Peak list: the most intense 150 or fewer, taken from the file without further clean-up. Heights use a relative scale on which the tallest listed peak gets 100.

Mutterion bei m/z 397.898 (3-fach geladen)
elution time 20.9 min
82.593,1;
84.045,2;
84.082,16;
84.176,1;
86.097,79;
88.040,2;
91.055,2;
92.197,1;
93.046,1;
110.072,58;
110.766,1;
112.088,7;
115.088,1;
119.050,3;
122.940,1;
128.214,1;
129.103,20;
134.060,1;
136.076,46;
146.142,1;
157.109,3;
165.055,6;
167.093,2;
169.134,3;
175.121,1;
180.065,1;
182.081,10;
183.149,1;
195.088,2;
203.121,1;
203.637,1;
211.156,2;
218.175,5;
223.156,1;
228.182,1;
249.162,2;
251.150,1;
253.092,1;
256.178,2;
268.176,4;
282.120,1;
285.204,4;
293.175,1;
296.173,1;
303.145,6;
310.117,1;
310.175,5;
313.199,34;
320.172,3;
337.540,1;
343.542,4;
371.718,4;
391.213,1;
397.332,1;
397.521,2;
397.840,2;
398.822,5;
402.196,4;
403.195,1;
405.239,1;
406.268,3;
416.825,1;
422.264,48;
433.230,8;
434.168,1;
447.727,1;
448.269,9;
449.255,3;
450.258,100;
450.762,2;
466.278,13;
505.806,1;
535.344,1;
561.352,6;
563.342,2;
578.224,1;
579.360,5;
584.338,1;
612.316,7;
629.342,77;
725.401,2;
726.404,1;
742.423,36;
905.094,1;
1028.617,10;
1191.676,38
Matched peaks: y1 +Y = 182.081 | y2 +K = 310.175 | y3 +R = 466.278 | y4 +Y = 629.342 | y5 +I = 742.423 | y5 2+ = 371.718 | b2 +RV = 256.178 | b3 +G = 313.199 | b4 +H = 450.258 | b5 +I = 563.342 | b8 2+ +YRK = 505.806 | y3-H2O = 448.269 | y3-NH3 = 449.255 | y4-NH3 = 612.316 | y5-NH3 = 725.401 | b3-NH3 = 296.173 | b4-NH3 = 433.230 | a2 = 228.182 | a3 = 285.204 | a4 = 422.264 | a5 = 535.344 | parent = 1191.676 | int. GH-CO = 167.093 | int. GH = 195.088 | int. HI-CO = 223.156 | int. HI = 251.150 | int. YR = 320.172 | int. IYRK = 561.352 | immonium K-NH3 = 84.082 | immonium L/I = 86.097 | immonium H = 110.072 | immonium R-NH3 = 112.088 | immonium Y = 136.076 | y5-NH3 iso1 = 726.404
Assignment: RVGHIYRKY - 0.99
PTMs: none | Formula: C55H86N18O12 | Explained intensity: 84% | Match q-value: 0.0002 | Observed mass: 1190.672 Da | Residues the ladder does not order: R1-V2

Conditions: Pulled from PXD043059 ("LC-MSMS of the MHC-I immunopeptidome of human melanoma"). Taxon: Homo sapiens. Recorded for this sample: extract: MHC class I immunoprecipitated peptides. Peptides analyzed as is, no protease digest. MS instrument: orbitrap.